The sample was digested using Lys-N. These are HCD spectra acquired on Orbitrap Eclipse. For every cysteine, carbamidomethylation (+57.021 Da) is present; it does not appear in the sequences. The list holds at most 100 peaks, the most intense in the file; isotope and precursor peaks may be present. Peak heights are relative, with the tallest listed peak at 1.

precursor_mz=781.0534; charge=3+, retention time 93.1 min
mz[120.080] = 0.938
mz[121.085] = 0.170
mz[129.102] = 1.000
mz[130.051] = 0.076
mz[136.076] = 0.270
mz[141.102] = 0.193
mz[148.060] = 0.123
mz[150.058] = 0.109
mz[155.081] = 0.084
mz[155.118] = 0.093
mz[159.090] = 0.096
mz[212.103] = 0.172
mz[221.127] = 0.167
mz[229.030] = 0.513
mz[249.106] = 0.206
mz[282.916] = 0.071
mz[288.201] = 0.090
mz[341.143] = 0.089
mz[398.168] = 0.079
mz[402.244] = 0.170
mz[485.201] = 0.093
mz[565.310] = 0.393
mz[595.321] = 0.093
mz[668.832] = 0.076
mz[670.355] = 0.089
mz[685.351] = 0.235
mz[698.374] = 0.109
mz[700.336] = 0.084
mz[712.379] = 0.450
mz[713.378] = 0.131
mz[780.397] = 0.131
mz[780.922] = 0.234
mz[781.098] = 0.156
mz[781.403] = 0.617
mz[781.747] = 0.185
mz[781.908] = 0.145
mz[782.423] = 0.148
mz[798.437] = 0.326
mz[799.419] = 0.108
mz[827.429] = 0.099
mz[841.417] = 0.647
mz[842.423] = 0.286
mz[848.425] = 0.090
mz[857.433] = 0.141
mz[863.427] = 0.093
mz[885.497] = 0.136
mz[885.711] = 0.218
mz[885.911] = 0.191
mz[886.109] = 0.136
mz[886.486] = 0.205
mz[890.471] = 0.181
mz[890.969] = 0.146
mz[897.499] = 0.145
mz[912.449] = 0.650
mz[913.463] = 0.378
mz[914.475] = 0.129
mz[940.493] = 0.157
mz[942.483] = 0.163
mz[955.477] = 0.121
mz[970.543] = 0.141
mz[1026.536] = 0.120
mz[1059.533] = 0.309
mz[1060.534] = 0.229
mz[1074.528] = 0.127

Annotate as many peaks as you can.
- 120.080: Imm-F
- 912.449: y7
- 841.417: y6
- 712.379: y5
- 565.310: y4
- 798.437: b7
- 1059.533: y8
- 842.423: y6 M+1
- 136.076: Imm-Y
- 685.351: b6
- 1060.534: y8 M+1
- 212.103: internal PN
- 121.085: Imm-F M+1
- 402.244: y3
- 942.483: b9
- 713.378: y5 M+1
- 288.201: y2
- 341.143: internal PNE
- 700.336: y11(2+)
- 155.081: internal GP
- 398.168: internal GPNE

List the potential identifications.
KEELNAISGPNEFAEFYNRL (confidence 0.99)

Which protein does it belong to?
Splicing factor 3A subunit 3 (SF3A3, Q12874), residues 69 to 88.